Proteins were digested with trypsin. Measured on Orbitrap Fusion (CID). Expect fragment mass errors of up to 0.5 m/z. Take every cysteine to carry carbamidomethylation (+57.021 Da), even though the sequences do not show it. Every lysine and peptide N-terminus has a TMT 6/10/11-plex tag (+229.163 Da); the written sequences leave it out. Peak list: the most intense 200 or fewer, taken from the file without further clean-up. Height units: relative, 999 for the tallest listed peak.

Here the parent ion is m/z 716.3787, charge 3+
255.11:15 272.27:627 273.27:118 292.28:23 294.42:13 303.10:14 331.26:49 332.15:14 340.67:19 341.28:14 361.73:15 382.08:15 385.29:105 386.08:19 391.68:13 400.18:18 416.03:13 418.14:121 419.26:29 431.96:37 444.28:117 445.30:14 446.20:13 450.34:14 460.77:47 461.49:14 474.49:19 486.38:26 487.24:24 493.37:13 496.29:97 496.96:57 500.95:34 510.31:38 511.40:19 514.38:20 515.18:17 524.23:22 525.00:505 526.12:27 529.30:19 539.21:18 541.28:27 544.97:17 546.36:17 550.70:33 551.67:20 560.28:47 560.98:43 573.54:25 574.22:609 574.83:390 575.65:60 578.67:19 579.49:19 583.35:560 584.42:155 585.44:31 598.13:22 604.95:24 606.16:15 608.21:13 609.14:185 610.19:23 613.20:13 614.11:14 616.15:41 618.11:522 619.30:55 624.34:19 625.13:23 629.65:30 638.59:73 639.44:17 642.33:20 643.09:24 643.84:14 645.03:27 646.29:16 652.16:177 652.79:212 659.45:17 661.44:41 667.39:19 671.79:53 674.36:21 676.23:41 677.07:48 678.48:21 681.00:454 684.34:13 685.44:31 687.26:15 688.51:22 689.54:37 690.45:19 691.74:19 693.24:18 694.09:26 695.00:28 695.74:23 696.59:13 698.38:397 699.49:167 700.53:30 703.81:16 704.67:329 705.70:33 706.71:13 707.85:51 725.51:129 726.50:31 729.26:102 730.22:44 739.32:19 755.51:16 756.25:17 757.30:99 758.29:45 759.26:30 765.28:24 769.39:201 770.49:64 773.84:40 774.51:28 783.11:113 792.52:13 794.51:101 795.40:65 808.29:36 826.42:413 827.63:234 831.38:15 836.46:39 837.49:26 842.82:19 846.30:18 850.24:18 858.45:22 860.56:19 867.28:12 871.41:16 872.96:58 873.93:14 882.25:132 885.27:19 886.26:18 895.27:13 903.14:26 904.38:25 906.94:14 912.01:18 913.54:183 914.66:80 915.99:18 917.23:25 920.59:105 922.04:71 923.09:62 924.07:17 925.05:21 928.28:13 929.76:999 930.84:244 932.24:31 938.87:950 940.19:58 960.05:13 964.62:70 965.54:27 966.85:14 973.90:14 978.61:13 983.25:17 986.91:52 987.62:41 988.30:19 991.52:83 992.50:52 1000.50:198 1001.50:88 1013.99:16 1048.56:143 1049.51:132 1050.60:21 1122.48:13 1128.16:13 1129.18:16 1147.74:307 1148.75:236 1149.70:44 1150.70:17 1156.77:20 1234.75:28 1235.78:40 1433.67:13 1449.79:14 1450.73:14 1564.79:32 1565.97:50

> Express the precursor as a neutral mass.
A neutral mass of 2146.114 Da follows from (m/z − 1.00728) × 3.

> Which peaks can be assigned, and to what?
m/z 272.27: y(2)
m/z 331.26: b(1)
m/z 385.29: y(3)
m/z 444.28: b(2)
m/z 445.30: b(2) isotope
m/z 486.38: y(4)
m/z 496.29: b(7)^2+
m/z 500.95: y(10)^2+
m/z 525.00: b(8)^2+
m/z 574.22: b(9)^2+
m/z 583.35: y(5)
m/z 584.42: y(5) isotope
m/z 618.11: b(10)^2+
m/z 652.79: b(11)-H2O^2+ or b(11)-NH3^2+
m/z 661.44: b(11)^2+
m/z 681.00: b(12)-H2O^2+
m/z 698.38: y(6)
m/z 699.49: y(6) isotope
m/z 725.51: b(13)^2+
m/z 757.30: b(5)
m/z 758.29: b(5) isotope
m/z 769.39: y(7)
m/z 770.49: y(7) isotope
m/z 783.11: b(14)^2+
m/z 826.42: y(8)
m/z 882.25: b(16)^2+
m/z 913.54: y(9)
m/z 914.66: y(9) isotope
m/z 920.59: b(6)
m/z 929.76: b(17)-H2O^2+
m/z 938.87: b(17)^2+
m/z 991.52: b(7)
m/z 992.50: b(7) isotope
m/z 1000.50: y(10)
m/z 1001.50: y(10) isotope
m/z 1048.56: b(8)
m/z 1147.74: b(9)
m/z 1148.75: b(9) isotope
m/z 1234.75: b(10)
m/z 1564.79: b(14)

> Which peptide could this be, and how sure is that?
TLPSEYAGVSSGADPTLPR, secure

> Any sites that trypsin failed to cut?
None.

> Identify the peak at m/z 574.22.
What appears at m/z 574.22 is b(9)^2+, namely the first 9 residues (TLPSEYAGV), charge 2+.

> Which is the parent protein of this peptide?
Nicastrin (PAPYR_5294, A0ABQ8UHS9), residues 492 to 510.

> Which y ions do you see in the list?
y2, y3, y4, y5, y6, y7, y8, y9 and y10.